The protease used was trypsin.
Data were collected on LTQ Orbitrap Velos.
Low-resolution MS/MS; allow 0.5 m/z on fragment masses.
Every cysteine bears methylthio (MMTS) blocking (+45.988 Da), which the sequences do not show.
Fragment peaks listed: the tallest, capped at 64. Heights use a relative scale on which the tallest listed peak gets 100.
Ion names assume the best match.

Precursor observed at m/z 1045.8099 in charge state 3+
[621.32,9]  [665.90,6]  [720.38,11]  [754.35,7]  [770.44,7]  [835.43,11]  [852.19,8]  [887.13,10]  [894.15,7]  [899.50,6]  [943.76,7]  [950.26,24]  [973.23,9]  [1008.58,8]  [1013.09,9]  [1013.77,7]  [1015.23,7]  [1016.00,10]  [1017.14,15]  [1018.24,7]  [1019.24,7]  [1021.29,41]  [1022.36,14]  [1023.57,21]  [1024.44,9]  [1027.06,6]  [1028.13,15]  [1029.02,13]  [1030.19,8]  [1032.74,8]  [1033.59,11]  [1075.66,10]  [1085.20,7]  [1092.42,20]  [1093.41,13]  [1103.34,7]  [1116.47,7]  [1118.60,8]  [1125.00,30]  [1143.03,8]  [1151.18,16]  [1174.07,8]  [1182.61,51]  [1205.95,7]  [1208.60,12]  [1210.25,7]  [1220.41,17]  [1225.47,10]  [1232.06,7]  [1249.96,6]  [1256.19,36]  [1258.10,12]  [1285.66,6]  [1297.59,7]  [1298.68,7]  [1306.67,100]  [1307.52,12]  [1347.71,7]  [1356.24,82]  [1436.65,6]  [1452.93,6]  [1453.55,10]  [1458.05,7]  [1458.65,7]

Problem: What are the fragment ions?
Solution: {"y5+": 621.32, "y6+": 720.38, "y8+": 950.26, "y18++": 1017.14, "y9+": 1021.29, "y10+": 1092.42, "b10+": 1103.34, "y20++": 1125.00, "b21++": 1151.18, "y21++": 1182.61, "b22++": 1208.60, "y11+": 1220.41, "y22++": 1256.19, "b23++": 1258.10, "y23++": 1306.67, "y24++": 1356.24, "y26++": 1458.05}

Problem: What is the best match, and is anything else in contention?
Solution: GYGFVTFDSEEEANKLQQAADDVNFQGR
Conf.: 0.99

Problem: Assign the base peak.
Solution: The peak at m/z 1306.67 is the ion y23++, which here means the last 23 residues (TFDSEEEANKLQQAADDVNFQGR), charge 2+.

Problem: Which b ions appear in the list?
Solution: b10, b21, b22 and b23.